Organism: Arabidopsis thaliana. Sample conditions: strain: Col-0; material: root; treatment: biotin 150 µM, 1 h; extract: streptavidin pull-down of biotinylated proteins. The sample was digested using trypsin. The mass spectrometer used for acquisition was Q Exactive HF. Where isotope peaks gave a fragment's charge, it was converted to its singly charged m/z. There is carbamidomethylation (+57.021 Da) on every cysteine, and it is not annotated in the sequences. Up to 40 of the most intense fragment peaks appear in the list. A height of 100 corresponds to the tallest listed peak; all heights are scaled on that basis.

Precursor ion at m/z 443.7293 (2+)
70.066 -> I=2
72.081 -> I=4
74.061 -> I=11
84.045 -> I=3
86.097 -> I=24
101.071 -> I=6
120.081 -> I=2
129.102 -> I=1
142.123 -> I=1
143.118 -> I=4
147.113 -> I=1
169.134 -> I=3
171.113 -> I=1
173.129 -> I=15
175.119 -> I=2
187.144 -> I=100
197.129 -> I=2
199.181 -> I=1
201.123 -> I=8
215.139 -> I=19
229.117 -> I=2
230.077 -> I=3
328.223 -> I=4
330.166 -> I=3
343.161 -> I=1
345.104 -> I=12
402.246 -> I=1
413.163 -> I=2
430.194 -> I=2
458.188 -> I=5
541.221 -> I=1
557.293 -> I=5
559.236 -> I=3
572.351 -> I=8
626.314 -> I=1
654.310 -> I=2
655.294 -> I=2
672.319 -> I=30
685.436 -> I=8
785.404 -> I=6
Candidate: TIDNDIPV - fairly high
Molecular formula: C38H63N9O15
Monoisotopic mass: 885.4444 Da
Precursor error: -0.4 ppm
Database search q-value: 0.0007
Observed mass: 885.444 Da
Specificity: one end was not made by the enzyme
Stretches of unproven order: N4-D5, P7-V8
Annotation: y3 = 328.223; y5 = 557.293; y7 = 785.404; b2 = 215.139; b3 = 330.166; b5 = 559.236; b6 = 672.319; b2-H2O = 197.129; b5-H2O = 541.221; b6-H2O = 654.310; b6-NH3 = 655.294; a1 = 74.061; a2 = 187.144; internal ID-CO = 201.123; internal ID = 229.117; internal DN = 230.077; internal IDN = 343.161; internal DND = 345.104; internal IDND = 458.188; P immonium = 70.066; V immonium = 72.081; L/I immonium = 86.097